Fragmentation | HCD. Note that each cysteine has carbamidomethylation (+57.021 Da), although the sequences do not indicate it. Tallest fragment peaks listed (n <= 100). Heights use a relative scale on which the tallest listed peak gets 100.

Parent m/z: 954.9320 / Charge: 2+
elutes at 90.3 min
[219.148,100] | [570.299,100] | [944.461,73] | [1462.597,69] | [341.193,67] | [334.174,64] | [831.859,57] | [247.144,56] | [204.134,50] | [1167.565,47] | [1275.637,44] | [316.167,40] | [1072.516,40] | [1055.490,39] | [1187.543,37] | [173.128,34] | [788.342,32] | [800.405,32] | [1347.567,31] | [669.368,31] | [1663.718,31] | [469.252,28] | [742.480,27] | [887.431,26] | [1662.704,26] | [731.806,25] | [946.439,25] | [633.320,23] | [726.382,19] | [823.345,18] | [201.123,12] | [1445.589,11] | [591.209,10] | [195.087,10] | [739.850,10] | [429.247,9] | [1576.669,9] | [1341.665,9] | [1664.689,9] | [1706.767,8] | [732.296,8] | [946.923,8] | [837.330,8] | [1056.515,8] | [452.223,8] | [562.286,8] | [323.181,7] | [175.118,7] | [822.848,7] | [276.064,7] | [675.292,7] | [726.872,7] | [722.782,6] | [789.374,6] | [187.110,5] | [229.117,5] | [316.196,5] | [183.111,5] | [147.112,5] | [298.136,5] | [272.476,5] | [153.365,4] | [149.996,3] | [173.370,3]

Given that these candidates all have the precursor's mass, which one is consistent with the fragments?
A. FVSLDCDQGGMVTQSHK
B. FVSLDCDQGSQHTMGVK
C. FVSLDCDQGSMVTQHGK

C

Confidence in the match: almost certain, 99%
Assignments:
ion	m/z
y1+	147.11
internal SL-CO	173.13
internal SL-H2O	183.11
y2-NH3+	187.11
internal HG	195.09
internal SL	201.12
y2+	204.13
a2+	219.15
internal LD	229.12
b2+	247.14
internal DC	276.06
b3-H2O+	316.17
y3-H2O+	323.18
b3+	334.17
y3+	341.19
b4-H2O+	429.25
y4-NH3+	452.22
y4+	469.25
b5+	562.29
y5+	570.30
y6+	669.37
y13++	731.81
y14++	788.34
y7+	800.41
y15-H2O++	822.85
y15-NH3++	823.35
y15++	831.86
b7+	837.33
y8+	887.43
y9+	944.46
y10-NH3+	1055.49
y10+	1072.52
y11+	1187.54
y12+	1347.57
y13-NH3+	1445.59
y13+	1462.60
y15+	1662.70
y15+ M+1	1663.72